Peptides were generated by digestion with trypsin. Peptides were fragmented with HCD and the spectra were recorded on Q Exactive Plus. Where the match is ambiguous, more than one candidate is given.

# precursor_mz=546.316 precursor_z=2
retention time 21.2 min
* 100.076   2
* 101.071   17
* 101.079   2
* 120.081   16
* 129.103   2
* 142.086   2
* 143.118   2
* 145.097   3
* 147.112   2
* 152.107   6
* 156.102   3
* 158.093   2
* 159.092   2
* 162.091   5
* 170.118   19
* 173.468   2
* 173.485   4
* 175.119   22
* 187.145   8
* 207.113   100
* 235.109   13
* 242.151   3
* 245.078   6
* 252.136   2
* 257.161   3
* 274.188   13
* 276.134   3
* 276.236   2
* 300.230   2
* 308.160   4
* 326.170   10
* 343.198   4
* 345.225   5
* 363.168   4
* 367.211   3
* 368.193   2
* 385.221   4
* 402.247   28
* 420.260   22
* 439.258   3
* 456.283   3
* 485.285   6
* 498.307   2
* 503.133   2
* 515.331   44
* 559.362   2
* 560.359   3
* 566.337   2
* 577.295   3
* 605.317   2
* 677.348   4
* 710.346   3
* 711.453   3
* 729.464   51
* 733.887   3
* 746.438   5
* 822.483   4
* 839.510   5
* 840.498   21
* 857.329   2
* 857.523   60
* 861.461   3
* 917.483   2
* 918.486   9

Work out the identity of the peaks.
y1 +R	175.119
y2 +V	274.188
y3 +Q	402.247
y4 +I	515.331
y5 +K[hydroxyisobutyryl]	729.464
y6 +Q	857.523
b2 +SF	235.109
b3 +Q	363.168
b4 +K[hydroxyisobutyryl]	577.295
y1-NH3	158.093
y2-NH3	257.161
y3-NH3	385.221
y4-NH3	498.307
y6-NH3	840.498
a2	207.113
int IQ	242.151
int FQ	276.134
int QK[hydroxyisobutyryl]	343.198
int QK[hydroxyisobutyryl]I	456.283
imm(Q)	101.071
imm(F)	120.081

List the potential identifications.
SFQK[hydroxyisobutyryl]IQVR (probable)

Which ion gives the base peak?
The peak at m/z 207.113 is a2: the first 2 residues (SF), charge 1+, minus CO.

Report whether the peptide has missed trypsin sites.
None present.

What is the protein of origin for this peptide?
Small ribosomal subunit protein eS7 (Rps7, P62082), residues 71 to 78.